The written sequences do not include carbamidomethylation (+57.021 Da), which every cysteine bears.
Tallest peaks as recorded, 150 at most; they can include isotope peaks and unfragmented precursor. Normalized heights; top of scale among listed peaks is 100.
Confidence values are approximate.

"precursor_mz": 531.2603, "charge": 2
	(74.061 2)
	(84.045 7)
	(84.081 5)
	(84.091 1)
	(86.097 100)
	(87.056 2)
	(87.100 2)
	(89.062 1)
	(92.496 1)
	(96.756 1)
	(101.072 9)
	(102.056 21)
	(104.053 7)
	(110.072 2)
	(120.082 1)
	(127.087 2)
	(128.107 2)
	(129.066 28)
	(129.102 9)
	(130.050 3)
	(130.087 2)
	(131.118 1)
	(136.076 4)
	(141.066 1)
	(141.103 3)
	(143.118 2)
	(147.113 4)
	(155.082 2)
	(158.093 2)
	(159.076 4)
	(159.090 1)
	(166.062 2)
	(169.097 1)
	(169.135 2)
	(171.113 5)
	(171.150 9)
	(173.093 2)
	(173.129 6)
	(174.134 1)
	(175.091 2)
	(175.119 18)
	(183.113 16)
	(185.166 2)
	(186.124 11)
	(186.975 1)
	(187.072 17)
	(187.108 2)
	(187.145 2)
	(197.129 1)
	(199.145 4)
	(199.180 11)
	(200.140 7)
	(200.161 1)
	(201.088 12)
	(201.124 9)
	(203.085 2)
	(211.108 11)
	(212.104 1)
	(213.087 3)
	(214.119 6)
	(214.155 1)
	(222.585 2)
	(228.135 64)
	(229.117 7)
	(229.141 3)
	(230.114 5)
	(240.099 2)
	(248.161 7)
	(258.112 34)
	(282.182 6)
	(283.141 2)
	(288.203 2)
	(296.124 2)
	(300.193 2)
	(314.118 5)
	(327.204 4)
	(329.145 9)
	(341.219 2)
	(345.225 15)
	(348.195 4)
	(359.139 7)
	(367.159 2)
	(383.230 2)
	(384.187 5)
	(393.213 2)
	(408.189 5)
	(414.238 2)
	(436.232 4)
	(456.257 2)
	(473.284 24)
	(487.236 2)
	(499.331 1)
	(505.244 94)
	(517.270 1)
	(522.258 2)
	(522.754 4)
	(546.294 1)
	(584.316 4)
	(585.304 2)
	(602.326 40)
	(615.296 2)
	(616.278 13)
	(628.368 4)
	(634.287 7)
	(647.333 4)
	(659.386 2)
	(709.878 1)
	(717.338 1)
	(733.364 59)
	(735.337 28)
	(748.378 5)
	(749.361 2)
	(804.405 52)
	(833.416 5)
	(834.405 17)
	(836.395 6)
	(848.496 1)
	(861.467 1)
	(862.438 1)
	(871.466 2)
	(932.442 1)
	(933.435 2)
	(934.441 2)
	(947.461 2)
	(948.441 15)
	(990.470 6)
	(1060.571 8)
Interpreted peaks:
- imm(E-H2O), 84.05
- imm(L/I), 86.10
- imm(L/I) M+1, 87.10
- a(2), 101.07
- imm(E), 102.06
- imm(M), 104.05
- b(2), 129.07
- internal GL-CO, 143.12
- y(1)-NH3, 158.09
- internal GE-CO, 159.08
- internal GL, 171.11
- internal EA-CO, 173.09
- internal AM-CO, 175.09
- y(1), 175.12
- internal GE, 187.07
- internal EA, 201.09
- internal AM, 203.09
- a(3), 230.11
- b(3)-H2O, 240.10
- b(3), 258.11
- y(2), 288.20
- b(4), 329.15
- y(3), 345.23
- y(4)-NH3, 456.26
- y(4), 473.28
- y(5)-H2O, 584.32
- y(5)-NH3, 585.30
- y(5), 602.33
- y(6), 733.36
- y(7), 804.41
- y(9), 990.47
Peptide matches:
1. AGEAMEQGLR - 99%
PTMs: none
Molecular formula: C42H72N14O16S
Calculated mass: 1060.4971 Da
Error: +8.4 ppm
Share of listed intensity explained: 48%
From protein: uracil phosphoribosyltransferase (SMACR_07016, A0A8S8ZFL1)
Location: 114-123
Taxon: Sordaria macrospora
Measured neutral mass: 1060.506 Da

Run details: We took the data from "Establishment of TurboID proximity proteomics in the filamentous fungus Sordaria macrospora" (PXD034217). This one is from Sordaria macrospora. The sample: material: mycelium; medium: Sordaria Westergaard's medium with 50 nM biotin and 40 mg/L arginine; time: 4 days growth; treatment: biotin boost 10 µM, 30 min; extract: biotin affinity purification (Strep-Tactin). Proteins were digested with trypsin. Source instrument: Q Exactive HF. Charge deconvolution was applied to those fragments whose charge was readable.